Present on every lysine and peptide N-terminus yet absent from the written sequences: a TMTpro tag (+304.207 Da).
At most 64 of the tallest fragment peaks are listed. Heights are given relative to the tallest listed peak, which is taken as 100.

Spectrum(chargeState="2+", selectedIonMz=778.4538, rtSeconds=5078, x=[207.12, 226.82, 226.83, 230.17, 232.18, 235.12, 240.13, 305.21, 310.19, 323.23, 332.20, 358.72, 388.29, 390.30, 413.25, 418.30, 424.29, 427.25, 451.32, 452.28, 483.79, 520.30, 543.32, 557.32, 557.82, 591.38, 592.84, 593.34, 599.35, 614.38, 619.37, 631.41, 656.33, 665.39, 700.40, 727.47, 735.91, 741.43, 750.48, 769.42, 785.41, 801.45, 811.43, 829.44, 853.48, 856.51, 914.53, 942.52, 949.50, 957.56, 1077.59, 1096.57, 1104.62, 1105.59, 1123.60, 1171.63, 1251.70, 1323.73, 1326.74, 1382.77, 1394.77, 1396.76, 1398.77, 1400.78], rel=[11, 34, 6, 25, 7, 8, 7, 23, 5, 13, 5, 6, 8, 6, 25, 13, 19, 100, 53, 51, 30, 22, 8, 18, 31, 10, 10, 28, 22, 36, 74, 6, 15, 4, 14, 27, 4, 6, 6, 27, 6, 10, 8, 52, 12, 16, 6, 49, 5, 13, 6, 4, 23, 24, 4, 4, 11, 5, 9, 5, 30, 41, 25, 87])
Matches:
1. FFTELYK: firm
Calculated mass: 1554.8943 Da
Share of listed intensity explained: 35%
Bonds covered: 6 of 6
Precursor neutral mass: 1554.893 Da
Order taken from the database: none
Assigned peaks:
whole tag: 305.21
a1: 424.29
y1: 451.32
b1: 452.28
b2: 599.35
y2: 614.38
b3: 700.40
y3: 727.47
a4: 801.45
b4-H2O: 811.43
b4: 829.44
y4: 856.51
a5: 914.53
b5: 942.52
y5: 957.56
a6: 1077.59
y6: 1104.62
b6: 1105.59

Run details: Enzyme: trypsin. Measurements were performed with Orbitrap Fusion Lumos as the instrument.